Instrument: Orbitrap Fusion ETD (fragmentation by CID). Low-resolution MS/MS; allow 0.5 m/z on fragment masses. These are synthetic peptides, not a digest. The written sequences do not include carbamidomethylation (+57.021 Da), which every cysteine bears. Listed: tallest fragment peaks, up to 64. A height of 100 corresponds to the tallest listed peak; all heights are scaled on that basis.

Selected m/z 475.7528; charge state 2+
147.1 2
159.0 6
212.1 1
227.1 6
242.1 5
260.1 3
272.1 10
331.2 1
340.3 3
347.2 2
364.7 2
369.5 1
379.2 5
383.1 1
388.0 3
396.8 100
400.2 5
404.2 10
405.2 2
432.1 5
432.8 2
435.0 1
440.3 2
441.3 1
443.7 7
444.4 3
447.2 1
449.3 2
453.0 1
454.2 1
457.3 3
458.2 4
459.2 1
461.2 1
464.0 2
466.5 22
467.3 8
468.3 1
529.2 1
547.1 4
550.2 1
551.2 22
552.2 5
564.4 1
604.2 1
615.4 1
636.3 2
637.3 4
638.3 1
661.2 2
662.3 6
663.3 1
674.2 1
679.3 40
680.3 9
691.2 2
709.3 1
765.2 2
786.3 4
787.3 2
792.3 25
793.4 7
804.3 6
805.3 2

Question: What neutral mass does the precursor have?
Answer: (m/z − 1.00728) × 2 = 949.491 Da.

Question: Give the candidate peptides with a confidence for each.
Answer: SALQM[Oxidation]GSIK
Probability: 99%

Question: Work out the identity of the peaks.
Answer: 147.1 = y1; 159.0 = b2; 242.1 = y2-H2O; 260.1 = y2; 272.1 = b3; 340.3 = y6 2+; 347.2 = y3; 396.8 = y7 2+; 400.2 = b4; 404.2 = y4; 405.2 = y4 13C; 432.1 = y8 2+; 466.5 = precursor-H2O 2+; 547.1 = b5; 551.2 = y5; 552.2 = y5 13C; 662.3 = y6-NH3; 663.3 = y6-NH3 13C; 679.3 = y6; 680.3 = y6 13C; 691.2 = b7; 786.3 = b8-H2O; 792.3 = y7; 793.4 = y7 13C; 804.3 = b8; 805.3 = b8 13C

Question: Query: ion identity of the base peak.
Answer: m/z 396.8 represents y7 2+, namely the last 7 residues (LQMGSIK), charge 2+.

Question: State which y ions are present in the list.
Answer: y1, y2, y3, y4, y5, y6, y7 and y8.